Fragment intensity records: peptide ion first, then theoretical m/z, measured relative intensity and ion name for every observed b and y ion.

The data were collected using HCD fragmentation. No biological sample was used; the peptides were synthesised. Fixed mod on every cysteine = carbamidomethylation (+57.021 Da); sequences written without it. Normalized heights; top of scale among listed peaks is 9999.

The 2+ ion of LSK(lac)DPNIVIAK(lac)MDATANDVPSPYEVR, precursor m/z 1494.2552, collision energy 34
pk 175.1190 1195 y1; pk 201.1234 91 b2; pk 274.1874 1745 y2; pk 401.2395 339 b3;
pk 403.2299 491 y3; pk 516.2664 2065 b4; pk 613.3192 165 b5; pk 663.3461 2016 y5;
pk 727.3621 1468 b6; pk 750.3781 668 y6; pk 840.4462 2030 b7; pk 847.4308 9999 y7;
pk 939.5146 1506 b8; pk 946.4993 5693 y8; pk 1052.5986 539 b9; pk 1061.5262 882 y9;
pk 1123.6357 305 b10; pk 1175.5691 1210 y10; pk 1246.6062 1366 y11; pk 1323.7518 188 b11;
pk 1347.6539 1363 y12; pk 1418.6910 2060 y13; pk 1533.7180 1833 y14; pk 1664.7584 1759 y15;
pk 1864.8745 1096 y16; pk 1935.9116 1560 y17

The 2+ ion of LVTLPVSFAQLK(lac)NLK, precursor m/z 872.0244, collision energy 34
pk 147.1128 751 y1; pk 213.1598 6376 b2; pk 260.1969 313 y2; pk 314.2074 7773 b3;
pk 374.2398 1254 y3; pk 427.2915 213 b4; pk 574.3559 1970 y4; pk 658.8823 859 y11++;
pk 687.4399 1660 y5; pk 715.4243 397 y12++; pk 815.4824 1163 y14++; pk 815.4985 1163 y6;
pk 886.5356 1981 y7; pk 1033.6040 1482 y8; pk 1120.6361 4509 y9; pk 1219.7045 1104 y10;
pk 1316.7572 9999 y11; pk 1429.8413 377 y12; pk 1530.8890 615 y13

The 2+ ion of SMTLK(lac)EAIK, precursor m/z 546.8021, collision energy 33
pk 147.1128 2434 y1; pk 219.0798 2946 b2; pk 260.1969 1108 y2; pk 320.1275 1315 b3;
pk 330.7000 101 y5++; pk 331.2340 1559 y3; pk 387.2420 456 y6++; pk 417.2073 72 b7++;
pk 433.2115 53 b4; pk 437.7658 362 y7++; pk 460.2766 1991 y4; pk 503.2861 152 y8++;
pk 633.3276 49 b5; pk 660.3926 6581 y5; pk 762.3702 70 b6; pk 773.4767 4004 y6;
pk 833.4073 100 b7; pk 874.5244 9999 y7; pk 1005.5649 160 y8

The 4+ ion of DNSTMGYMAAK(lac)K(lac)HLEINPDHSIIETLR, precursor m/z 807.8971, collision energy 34
pk 175.1190 3105 y1; pk 230.0771 9999 b2; pk 288.2030 466 y2; pk 317.1092 2113 b3;
pk 389.2507 1788 y3; pk 418.1569 641 b4; pk 484.7798 4775 y8++; pk 518.2933 2202 y4;
pk 542.2933 399 y9++; pk 590.8196 4941 y10++; pk 596.3197 611 y15+++; pk 631.3774 4033 y5;
pk 647.8411 2055 y11++; pk 663.0251 531 y16+++; pk 704.3832 423 y12++; pk 729.7305 672 y17+++;
pk 744.4614 4172 y6; pk 753.4095 1398 y18+++; pk 768.9045 1315 y13++; pk 777.0885 1465 y19+++;
pk 820.7687 3520 y20+++; pk 825.4465 1671 y14++; pk 831.4935 8442 y7; pk 875.1231 991 y21+++;
pk 893.9760 5898 y15++; pk 894.1303 4348 y22+++; pk 937.8104 1432 y23+++; pk 968.5524 6557 y8;
pk 994.0340 3928 y16++; pk 1083.5793 1694 y9; pk 1094.0920 2912 y17++; pk 1129.6106 3120 y18++;
pk 1165.1292 4231 y19++; pk 1180.6321 8080 y10; pk 1230.6494 2055 y20++; pk 1294.6750 3579 y11;
pk 1340.6918 1476 y22++; pk 1406.2120 489 y23++; pk 1407.7590 1820 y12; pk 1536.8016 2230 y13;
pk 1649.8857 1128 y14

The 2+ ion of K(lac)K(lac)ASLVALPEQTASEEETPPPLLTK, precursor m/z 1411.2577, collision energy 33
pk 147.1128 578 y1; pk 401.2395 2267 b2; pk 472.2766 3278 b3; pk 668.4341 1444 y6;
pk 765.4869 9999 y7; pk 842.4982 860 b7; pk 866.5346 963 y8; pk 955.5823 729 b8;
pk 1340.6943 754 y12; pk 1866.9331 3718 y17

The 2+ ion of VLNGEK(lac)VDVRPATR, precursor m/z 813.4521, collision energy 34
pk 175.1190 4736 y1; pk 213.1598 1198 b2; pk 444.2565 5336 y4; pk 557.3224 2186 y9++;
pk 699.4260 9999 y6; pk 707.3759 2793 y12++; pk 713.3828 1122 b6; pk 763.9179 1249 y13++;
pk 812.4512 716 b7; pk 814.4530 2207 y7; pk 927.4782 2395 b8; pk 1182.6477 2010 b10;
pk 1451.7853 1539 b13

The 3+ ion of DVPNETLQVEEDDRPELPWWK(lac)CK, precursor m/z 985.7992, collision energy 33
pk 147.1128 5390 y1; pk 879.4182 1859 y5; pk 996.4996 9999 b9; pk 1029.9832 4226 y15++;
pk 1254.5848 3484 b11; pk 1405.1423 4836 b22++

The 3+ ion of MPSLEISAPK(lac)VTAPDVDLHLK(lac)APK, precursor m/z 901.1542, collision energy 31
pk 147.1128 1315 y1; pk 229.1005 1200 b2; pk 244.1656 3227 y2; pk 315.2027 1946 y3;
pk 316.1326 2085 b3; pk 429.2166 2500 b4; pk 439.7766 260 y7++; pk 497.2900 113 y8++;
pk 515.3188 2041 y4; pk 546.8242 948 y9++; pk 558.2592 2381 b5; pk 563.7943 2081 b10++;
pk 604.3377 701 y10++; pk 613.3285 1102 b11++; pk 628.4028 1198 y5; pk 652.8641 2925 y11++;
pk 663.8523 632 b12++; pk 671.3433 2331 b6; pk 699.3708 153 b13++; pk 738.9065 1394 y13++;
pk 765.4617 1220 y6; pk 829.4124 2932 b8; pk 878.5458 1385 y7; pk 888.4987 155 y15++;
pk 912.4584 52 b17++; pk 926.4652 225 b9; pk 937.0251 1587 y16++; pk 972.5436 126 y17++;
pk 993.5728 1443 y8; pk 1092.6411 652 y9; pk 1126.5813 2031 b10; pk 1194.1300 692 b21++;
pk 1207.6681 554 y10; pk 1225.6497 187 b11; pk 1229.6486 374 b22++; pk 1304.7208 9999 y11;
pk 1375.7579 813 y12; pk 1476.8057 2184 y13; pk 1575.8740 657 y14; pk 1775.9902 89 y15;
pk 1873.0430 274 y16